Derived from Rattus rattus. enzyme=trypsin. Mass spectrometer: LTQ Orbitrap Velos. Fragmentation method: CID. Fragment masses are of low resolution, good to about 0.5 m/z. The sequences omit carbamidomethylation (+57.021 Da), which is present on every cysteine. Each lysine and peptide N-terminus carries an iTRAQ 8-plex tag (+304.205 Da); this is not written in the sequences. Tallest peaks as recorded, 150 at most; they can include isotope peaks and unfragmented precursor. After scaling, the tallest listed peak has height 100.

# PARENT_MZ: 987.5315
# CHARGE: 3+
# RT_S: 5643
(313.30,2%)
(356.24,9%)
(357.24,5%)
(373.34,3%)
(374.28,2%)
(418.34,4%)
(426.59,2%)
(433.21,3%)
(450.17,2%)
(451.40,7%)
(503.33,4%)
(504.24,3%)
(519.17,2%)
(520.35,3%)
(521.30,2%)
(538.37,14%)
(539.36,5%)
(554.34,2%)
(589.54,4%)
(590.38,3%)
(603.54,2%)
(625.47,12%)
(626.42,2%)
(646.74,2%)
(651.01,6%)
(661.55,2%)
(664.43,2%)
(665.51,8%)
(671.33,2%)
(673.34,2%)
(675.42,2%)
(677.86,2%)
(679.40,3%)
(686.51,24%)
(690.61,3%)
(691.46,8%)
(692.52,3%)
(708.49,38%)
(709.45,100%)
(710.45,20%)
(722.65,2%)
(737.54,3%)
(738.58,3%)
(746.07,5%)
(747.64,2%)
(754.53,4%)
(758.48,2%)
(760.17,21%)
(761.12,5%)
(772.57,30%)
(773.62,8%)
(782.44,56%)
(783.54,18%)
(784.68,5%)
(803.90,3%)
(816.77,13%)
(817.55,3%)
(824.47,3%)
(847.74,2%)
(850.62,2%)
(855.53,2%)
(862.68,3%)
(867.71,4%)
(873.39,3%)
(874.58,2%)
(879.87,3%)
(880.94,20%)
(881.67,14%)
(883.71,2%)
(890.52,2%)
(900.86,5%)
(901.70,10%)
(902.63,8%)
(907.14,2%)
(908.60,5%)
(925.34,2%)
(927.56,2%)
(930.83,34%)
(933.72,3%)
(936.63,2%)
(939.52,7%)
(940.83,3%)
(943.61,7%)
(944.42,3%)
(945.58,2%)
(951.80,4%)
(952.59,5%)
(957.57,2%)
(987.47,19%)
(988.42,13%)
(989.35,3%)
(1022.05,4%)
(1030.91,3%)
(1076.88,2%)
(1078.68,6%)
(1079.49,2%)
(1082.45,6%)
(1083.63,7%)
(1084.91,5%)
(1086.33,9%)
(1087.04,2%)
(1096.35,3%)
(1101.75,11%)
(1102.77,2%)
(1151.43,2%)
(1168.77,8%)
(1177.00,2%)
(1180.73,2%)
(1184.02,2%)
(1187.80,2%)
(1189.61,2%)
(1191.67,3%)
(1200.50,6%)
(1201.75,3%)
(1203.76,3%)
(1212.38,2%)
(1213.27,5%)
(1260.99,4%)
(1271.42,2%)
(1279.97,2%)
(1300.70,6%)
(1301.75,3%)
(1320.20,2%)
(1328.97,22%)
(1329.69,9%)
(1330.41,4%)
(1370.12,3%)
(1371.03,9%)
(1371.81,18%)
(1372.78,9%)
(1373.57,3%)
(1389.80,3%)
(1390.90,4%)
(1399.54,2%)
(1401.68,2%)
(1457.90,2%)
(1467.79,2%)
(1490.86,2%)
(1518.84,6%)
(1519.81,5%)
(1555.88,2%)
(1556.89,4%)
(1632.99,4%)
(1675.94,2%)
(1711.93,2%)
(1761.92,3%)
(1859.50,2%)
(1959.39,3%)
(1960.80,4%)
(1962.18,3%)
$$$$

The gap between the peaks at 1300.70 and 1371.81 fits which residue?
The residue matching the gap of 71.11 is alanine (A), residue mass 71.04.

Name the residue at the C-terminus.
It is lysine (K).

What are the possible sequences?
GQEYPPPNLAFLEVLSEFSSK, 99%

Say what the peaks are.
538.37: y2+; 539.36: y2+ iso1; 625.47: y3+; 626.42: y3+ iso1; 686.51: b10++; 760.17: b11++; 772.57: y4+; 773.62: y4+ iso1; 782.44: b4+; 783.54: b4+ iso1; 816.77: b12++; 880.94: b13++; 901.70: y5+; 930.83: b14++; 1083.63: y7-H2O+; 1086.33: b17-H2O++; 1101.75: y7+; 1102.77: y7+ iso1; 1168.77: b18++; 1300.70: b9+; 1301.75: b9+ iso1; 1329.69: y9+; 1371.81: b10+; 1372.78: b10+ iso1; 1518.84: b11+; 1519.81: b11+ iso1

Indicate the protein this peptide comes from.
Cohesin subunit SA (Stag1, A0A8I6ADB5, Rattus norvegicus), residues 994 to 1014.

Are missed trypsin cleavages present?
None.

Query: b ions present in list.
b4, b9, b10, b11, b12, b13, b14 and b18.